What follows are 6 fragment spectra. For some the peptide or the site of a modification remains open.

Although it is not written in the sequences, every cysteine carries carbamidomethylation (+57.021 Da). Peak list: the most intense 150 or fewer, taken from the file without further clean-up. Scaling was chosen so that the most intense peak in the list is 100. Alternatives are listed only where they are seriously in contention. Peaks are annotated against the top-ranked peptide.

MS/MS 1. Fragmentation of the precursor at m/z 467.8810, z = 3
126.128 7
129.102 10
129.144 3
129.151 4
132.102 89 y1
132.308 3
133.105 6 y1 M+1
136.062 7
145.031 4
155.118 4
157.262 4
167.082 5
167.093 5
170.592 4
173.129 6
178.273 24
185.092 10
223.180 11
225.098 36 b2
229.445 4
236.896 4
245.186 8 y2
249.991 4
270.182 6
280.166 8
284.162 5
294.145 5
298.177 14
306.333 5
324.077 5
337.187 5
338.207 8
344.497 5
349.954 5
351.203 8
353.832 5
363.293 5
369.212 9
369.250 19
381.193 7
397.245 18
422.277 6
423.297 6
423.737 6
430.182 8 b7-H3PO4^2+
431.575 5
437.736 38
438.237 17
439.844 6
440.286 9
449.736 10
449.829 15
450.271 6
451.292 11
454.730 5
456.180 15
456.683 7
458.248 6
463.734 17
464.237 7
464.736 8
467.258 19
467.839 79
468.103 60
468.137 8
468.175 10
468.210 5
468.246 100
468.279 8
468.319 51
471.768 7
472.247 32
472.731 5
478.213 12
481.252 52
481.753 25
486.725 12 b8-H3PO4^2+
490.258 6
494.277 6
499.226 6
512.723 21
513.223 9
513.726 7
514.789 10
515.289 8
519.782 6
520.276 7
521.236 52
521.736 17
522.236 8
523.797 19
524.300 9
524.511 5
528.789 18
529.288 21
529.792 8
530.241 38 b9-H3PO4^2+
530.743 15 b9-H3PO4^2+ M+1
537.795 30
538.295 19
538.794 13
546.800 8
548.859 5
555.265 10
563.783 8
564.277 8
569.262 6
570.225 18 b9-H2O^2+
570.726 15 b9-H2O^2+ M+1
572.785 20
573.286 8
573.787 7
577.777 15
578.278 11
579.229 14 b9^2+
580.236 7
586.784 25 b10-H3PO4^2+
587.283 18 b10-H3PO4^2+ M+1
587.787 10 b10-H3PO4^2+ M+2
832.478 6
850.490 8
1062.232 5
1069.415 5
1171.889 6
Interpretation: SHS[Phospho]RKNS[Phospho]LSLL
Conf.: moderate, 70%
Could also be: S[Phospho]HSRKNS[Phospho]LSLL [very weak, 15%]; S[Phospho]HS[Phospho]RKNSLSLL [very weak, 10%]
These differ only in where the modification sits.

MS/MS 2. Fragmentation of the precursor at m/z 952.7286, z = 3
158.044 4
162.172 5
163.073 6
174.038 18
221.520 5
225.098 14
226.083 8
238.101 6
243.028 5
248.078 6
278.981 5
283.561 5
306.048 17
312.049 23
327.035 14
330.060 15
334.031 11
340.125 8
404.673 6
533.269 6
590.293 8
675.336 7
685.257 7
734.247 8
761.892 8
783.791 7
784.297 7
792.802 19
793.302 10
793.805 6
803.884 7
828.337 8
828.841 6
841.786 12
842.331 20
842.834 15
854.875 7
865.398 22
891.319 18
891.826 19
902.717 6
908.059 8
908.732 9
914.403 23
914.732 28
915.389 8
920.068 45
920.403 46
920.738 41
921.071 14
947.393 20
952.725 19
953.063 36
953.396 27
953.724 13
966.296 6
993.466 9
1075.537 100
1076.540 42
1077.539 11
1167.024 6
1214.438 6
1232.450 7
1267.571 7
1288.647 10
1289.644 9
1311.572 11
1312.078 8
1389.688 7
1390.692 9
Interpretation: unidentified

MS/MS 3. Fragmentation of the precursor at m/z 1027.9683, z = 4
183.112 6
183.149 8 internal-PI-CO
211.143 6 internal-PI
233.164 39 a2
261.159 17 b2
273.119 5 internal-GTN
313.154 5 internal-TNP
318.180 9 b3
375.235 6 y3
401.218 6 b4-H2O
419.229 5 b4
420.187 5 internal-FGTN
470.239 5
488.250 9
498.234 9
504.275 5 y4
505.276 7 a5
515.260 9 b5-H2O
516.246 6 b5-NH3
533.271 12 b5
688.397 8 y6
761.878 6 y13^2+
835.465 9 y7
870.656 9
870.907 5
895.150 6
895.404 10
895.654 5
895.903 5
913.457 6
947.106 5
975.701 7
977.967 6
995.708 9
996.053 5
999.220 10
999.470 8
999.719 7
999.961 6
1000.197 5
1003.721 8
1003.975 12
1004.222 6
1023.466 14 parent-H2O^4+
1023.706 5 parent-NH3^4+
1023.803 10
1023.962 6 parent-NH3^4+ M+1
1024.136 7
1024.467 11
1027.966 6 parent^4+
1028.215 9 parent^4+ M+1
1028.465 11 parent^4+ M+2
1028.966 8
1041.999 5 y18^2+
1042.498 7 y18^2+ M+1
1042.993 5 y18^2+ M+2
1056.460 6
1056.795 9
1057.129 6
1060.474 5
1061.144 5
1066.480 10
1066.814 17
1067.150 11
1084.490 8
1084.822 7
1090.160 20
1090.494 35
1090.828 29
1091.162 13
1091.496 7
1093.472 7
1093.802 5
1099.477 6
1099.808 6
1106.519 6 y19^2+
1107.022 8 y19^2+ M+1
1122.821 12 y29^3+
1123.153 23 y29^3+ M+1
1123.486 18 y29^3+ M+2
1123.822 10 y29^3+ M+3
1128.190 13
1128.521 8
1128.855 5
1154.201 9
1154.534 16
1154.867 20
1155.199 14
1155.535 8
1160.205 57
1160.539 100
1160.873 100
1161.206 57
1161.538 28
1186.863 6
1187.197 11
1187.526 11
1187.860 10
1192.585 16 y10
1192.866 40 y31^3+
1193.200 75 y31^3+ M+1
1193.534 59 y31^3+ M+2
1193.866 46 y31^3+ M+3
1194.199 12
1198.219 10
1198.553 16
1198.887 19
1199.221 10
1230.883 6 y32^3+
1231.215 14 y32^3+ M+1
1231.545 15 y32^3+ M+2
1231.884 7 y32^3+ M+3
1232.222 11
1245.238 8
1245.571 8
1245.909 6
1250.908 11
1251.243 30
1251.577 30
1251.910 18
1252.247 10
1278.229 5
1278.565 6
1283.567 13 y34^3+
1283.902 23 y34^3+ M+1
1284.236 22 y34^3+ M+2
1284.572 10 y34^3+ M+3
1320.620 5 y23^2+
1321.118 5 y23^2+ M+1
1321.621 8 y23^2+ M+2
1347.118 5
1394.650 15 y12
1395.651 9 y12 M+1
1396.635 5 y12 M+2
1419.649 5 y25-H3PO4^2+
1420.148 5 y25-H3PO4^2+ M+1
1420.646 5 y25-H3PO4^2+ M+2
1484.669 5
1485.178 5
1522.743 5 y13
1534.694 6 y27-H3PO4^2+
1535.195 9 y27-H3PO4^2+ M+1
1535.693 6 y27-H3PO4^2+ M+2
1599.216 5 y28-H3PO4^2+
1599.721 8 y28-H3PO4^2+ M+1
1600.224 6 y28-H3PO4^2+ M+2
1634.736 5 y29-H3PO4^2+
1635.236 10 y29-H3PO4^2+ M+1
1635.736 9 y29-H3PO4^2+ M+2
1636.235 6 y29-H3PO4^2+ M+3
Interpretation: LFGTNPIAETEES[Phospho]GNEKEEESSKKSDNNEFAIESIR
Conf.: strong, 90%
Could also be: LFGTNPIAET[Phospho]EESGNEKEEESSKKSDNNEFAIESIR [very weak, 10%]
These differ only in where the modification sits.

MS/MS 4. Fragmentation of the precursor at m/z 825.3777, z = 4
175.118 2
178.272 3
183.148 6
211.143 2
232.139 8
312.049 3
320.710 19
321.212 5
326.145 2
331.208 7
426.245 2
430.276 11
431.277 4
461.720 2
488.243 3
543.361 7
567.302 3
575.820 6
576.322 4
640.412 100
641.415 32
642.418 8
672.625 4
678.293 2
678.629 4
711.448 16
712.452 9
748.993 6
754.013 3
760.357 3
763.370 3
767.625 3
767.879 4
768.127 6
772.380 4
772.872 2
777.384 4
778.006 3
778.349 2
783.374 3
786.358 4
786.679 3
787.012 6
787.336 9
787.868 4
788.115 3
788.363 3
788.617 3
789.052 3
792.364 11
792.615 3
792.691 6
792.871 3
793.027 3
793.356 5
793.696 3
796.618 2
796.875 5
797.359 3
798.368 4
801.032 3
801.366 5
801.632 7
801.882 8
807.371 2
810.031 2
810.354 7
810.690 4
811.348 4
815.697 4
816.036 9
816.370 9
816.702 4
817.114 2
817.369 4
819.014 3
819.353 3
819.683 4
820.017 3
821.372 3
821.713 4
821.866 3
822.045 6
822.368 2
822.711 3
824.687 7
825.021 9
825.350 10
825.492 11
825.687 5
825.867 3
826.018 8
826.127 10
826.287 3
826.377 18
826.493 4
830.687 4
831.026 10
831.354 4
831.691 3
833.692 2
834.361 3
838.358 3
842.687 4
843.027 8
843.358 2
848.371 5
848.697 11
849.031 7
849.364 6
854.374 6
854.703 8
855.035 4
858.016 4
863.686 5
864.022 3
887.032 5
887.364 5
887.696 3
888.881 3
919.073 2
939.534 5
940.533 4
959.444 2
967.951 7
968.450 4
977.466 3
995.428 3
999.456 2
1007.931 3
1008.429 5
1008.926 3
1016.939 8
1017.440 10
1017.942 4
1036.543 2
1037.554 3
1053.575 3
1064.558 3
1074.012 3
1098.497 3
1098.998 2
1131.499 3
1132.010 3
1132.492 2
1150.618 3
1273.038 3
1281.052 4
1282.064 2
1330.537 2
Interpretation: none found

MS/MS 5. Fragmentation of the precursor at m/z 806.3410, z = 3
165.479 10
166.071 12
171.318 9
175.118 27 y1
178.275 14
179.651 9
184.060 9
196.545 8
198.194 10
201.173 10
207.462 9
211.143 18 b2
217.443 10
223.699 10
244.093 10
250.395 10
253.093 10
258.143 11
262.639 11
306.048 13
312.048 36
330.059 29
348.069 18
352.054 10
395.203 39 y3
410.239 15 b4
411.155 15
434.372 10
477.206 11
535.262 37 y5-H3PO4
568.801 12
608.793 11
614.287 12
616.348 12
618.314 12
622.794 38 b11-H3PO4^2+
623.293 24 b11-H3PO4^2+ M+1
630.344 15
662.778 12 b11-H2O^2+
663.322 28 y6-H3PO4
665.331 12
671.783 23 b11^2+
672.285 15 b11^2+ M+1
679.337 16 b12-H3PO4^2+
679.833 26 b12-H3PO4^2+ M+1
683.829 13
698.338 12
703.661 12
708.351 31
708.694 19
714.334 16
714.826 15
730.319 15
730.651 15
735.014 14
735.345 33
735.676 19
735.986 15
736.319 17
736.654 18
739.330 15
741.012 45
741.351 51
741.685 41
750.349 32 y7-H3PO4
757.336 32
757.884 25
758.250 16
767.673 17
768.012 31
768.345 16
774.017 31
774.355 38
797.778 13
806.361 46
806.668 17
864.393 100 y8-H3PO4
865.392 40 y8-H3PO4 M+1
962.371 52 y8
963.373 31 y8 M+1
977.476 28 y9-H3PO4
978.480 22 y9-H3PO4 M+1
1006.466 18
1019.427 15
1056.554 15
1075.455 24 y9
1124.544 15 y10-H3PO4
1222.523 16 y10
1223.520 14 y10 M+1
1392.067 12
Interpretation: IPAQHT[Phospho]KT[Phospho]GTFINSQGT[Phospho]GYR
Conf.: moderate, 65%
Could also be: IPAQHT[Phospho]KTGT[Phospho]FINSQGT[Phospho]GYR [very weak, 15%]; IPAQHTKT[Phospho]GT[Phospho]FINSQGT[Phospho]GYR [very weak, 10%]
These differ only in where the modification sits.

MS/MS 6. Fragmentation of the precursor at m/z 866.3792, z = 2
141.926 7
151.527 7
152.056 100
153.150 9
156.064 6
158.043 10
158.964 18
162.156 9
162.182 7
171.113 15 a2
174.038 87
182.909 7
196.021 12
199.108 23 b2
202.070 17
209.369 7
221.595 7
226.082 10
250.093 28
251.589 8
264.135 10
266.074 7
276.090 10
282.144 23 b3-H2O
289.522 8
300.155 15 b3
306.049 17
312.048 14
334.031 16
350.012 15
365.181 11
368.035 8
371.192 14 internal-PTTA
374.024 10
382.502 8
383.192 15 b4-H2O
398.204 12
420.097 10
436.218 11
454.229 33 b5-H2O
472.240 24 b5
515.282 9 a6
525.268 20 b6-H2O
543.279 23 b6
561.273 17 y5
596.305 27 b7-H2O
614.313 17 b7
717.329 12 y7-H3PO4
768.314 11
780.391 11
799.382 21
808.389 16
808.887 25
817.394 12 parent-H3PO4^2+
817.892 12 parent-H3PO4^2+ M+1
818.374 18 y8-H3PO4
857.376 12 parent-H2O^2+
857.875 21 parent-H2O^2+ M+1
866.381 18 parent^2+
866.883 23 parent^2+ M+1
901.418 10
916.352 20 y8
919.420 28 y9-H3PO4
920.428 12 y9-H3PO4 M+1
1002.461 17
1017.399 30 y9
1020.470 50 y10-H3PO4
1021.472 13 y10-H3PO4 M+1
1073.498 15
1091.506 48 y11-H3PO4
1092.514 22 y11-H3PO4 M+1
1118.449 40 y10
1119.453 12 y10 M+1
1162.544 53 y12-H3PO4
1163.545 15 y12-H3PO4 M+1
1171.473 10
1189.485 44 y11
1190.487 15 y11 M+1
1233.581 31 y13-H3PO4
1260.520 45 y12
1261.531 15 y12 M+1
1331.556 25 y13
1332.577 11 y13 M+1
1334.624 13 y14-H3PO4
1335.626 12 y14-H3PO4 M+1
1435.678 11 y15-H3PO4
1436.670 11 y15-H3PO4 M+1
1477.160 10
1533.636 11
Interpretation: TPTTAAATTTSS[Phospho]NANSR
Conf.: weak, 60%
Could also be: TPTTAAATTTS[Phospho]SNANSR [very weak, 30%]
These differ only in where the modification sits.

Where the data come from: Species listed for the study: Saccharomyces cerevisiae and Homo sapiens. The data come from Orbitrap Fusion Lumos.